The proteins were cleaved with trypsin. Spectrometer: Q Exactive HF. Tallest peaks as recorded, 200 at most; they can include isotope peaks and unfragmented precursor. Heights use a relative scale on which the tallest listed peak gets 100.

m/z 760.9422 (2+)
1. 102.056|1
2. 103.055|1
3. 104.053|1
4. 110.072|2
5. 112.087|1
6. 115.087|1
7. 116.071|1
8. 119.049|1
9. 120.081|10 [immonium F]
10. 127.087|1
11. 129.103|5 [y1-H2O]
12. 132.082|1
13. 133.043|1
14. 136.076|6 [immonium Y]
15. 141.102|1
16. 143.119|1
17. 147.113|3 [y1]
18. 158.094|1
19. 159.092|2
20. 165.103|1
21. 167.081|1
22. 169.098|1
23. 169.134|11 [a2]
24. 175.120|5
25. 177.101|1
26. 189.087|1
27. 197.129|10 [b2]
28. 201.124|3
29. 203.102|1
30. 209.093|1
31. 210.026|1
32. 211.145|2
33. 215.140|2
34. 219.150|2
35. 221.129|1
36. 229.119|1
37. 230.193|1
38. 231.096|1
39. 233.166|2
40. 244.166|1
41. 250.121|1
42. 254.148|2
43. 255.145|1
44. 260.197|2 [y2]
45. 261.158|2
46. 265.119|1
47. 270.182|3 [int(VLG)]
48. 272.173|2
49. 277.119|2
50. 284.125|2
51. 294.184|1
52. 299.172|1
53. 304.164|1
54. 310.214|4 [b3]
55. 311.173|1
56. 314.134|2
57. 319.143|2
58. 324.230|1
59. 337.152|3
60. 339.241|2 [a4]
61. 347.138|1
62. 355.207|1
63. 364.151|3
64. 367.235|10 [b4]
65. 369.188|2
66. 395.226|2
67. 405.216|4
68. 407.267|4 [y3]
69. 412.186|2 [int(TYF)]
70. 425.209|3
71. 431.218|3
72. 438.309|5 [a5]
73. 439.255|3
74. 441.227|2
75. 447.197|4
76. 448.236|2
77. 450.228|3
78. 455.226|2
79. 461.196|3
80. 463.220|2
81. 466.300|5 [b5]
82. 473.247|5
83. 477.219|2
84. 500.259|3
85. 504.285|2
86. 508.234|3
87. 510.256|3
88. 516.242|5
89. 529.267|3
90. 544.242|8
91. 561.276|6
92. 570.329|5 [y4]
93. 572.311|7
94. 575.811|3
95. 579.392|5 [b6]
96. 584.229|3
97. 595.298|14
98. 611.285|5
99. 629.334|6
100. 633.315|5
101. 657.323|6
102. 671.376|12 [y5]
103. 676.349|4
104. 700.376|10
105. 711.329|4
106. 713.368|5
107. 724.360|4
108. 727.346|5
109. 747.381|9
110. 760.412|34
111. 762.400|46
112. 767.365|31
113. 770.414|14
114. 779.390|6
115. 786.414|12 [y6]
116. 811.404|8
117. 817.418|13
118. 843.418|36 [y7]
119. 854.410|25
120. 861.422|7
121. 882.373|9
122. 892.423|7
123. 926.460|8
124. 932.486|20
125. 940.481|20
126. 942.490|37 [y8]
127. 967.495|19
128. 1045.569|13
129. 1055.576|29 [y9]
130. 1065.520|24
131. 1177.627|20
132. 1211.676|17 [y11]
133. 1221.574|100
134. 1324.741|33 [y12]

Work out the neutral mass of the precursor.
Neutral mass = 2 × (m/z − 1.00728) = 1519.870 Da.

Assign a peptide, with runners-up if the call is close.
PVLGVLVGDTYFIK [0.99]

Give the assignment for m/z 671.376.
Peak m/z 671.376 -> y5: the last 5 residues (TYFIK), charge 1+.

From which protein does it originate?
KH domain-containing protein (BN1205_039260, A0A0F7UP64, Toxoplasma gondii), residues 166 to 179; the same sequence is also encoded elsewhere (other genes: 1).